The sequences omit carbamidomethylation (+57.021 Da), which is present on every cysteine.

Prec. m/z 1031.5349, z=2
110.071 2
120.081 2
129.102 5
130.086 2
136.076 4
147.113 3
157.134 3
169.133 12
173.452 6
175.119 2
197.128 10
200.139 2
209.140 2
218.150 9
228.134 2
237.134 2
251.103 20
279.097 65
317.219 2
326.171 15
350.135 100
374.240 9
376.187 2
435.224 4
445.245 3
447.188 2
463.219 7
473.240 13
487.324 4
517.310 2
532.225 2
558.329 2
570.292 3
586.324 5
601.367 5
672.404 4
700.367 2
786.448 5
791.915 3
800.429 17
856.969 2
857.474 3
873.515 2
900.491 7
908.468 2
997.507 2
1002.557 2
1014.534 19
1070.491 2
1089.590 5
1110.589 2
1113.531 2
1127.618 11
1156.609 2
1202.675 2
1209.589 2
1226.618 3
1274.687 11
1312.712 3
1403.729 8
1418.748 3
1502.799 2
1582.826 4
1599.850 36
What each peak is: 147.113 (y1+), 218.150 (y2+), 317.219 (y3+), 374.240 (y4+), 487.324 (y5+), 601.367 (y6+), 672.404 (y7+), 786.448 (y8+), 900.491 (y9+), 1014.534 (y10+), 1127.618 (y11+), 1274.687 (y12+), 1403.729 (y13+), 1502.799 (y14+), 1599.850 (y15+), 800.429 (y15++), 856.969 (y16++), 279.097 (b2+), 350.135 (b3+), 463.219 (b4+), 129.102 (y1-H2O+), 130.086 (y1-NH3+), 200.139 (y2-H2O+), 997.507 (y10-NH3+), 1110.589 (y11-NH3+), 1582.826 (y15-NH3+), 791.915 (y15-NH3++), 251.103 (a2+), 435.224 (a4+), 169.133 (int PV-CO), 197.128 (int PV), 228.134 (int IN), 326.171 (int PVE), 376.187 (int VEF), 445.245 (int YAIP), 473.240 (int PVEF), 586.324 (int PVEFI), 700.367 (int PVEFIN), 120.081 (F immonium), 136.076 (Y immonium), 857.474 (y16++ M+1)
Interpretation: DYAIPVEFINNNANLGVAK
Estimated probability: 0.99
Chemical formula: C93H144N24O29; Mass error: +1.0 ppm; Cleavages seen: 17 of 18; Protein match: Glycosyltransferase (SMUL_2471, A0AA86AMY9); Taxon: Sulfurospirillum multivorans; Observed mass: 2061.055 Da

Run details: The study's record names Sulfurospirillum multivorans and Sulfurospirillum cavolei NBRC 109482. Recorded for this sample: material: cells; extract: crude extract, short SDS gel cleanup. The protease used was trypsin. Instrument: Orbitrap Fusion (fragmentation by HCD).